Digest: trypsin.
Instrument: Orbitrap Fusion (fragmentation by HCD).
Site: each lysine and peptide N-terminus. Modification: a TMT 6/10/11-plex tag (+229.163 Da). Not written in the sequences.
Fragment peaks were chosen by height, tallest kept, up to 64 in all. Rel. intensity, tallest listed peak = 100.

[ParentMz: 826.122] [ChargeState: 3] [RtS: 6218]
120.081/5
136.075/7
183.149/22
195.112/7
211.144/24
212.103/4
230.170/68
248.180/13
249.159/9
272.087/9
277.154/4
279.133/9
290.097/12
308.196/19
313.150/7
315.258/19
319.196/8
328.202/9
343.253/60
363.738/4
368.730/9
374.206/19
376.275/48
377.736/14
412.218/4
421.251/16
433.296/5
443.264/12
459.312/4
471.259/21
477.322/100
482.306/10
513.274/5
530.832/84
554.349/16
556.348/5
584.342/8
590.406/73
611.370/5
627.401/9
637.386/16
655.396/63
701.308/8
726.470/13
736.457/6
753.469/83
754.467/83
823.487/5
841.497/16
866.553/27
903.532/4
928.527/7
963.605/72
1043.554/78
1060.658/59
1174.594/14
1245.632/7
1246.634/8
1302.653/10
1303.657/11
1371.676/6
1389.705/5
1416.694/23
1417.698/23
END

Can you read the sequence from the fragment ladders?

The precursor is at m/z 826.122, its charge is 3+, and its neutral mass is 2475.344 Da.

y ions read from the C-terminal end; the starting point is water plus a proton (19.018):
y1 376.275: +357.257 = K(+229.16)
y2 477.322: +101.047 = T
y3 590.406: +113.084 = L/I
y4 753.469: +163.063 = Y
y5 866.553: +113.084 = L/I
y6 963.605: +97.052 = P
y7 1060.658: +97.053 = P
From the final y ion to the whole peptide (MH+): 1415.69 = an open gap

The b-ion series, read from the N-terminus, with a start of 1.007 (one proton):
b1 343.253: +342.246 = L/I with the terminal +229.16
b3 554.349: +211.096 = perhaps N + P (order unknown)
b4 655.396: +101.047 = T
b5 754.467: +99.071 = V
b6 841.497: +87.030 = S
b7 928.527: +87.030 = S
b8 1043.554: +115.027 = D
b9 1174.594: +131.040 = M
b10 1245.632: +71.038 = A
b11 1302.653: +57.021 = G
b12 1416.694: +114.041 = N

That gives L<211.096>TVSSDMAGNPPLYLTK; these steps do not settle the rest. Read L as L or I.

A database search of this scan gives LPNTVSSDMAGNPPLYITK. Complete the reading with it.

PN accounts for the 211.096 gap (calc. 211.096).
The peptide's calculated mass is 2475.345 Da.

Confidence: secure, 99%
Fragment ions: {"immonium Y": 136.08, "PL-CO internal": 183.15, "PP internal": 195.11, "PL internal": 211.14, "PN internal": 212.10, "cleaved tag": 230.17, "LY-CO internal": 249.16, "SSD-H2O internal": 272.09, "LY internal": 277.15, "SSD internal": 290.10, "PPL internal": 308.20, "PNT internal": 313.15, "a1": 315.26, "b1": 343.25, "PLY internal": 374.21, "y1": 376.28, "PNTV internal": 412.22, "y2-H2O": 459.31, "PPLY internal": 471.26, "y2": 477.32, "y6++": 482.31, "y7++": 530.83, "b3": 554.35, "PPLYI internal": 584.34, "y3": 590.41, "a4": 627.40, "b4-H2O": 637.39, "b4": 655.40, "a5": 726.47, "b5-H2O": 736.46, "y4": 753.47, "b5": 754.47, "b6-H2O": 823.49, "b6": 841.50, "y5": 866.55, "b7": 928.53, "y6": 963.61, "b8": 1043.55, "y7": 1060.66, "b9": 1174.59, "b10": 1245.63, "b10 isotope": 1246.63, "b11": 1302.65, "b11 isotope": 1303.66, "b12": 1416.69, "b12 isotope": 1417.70}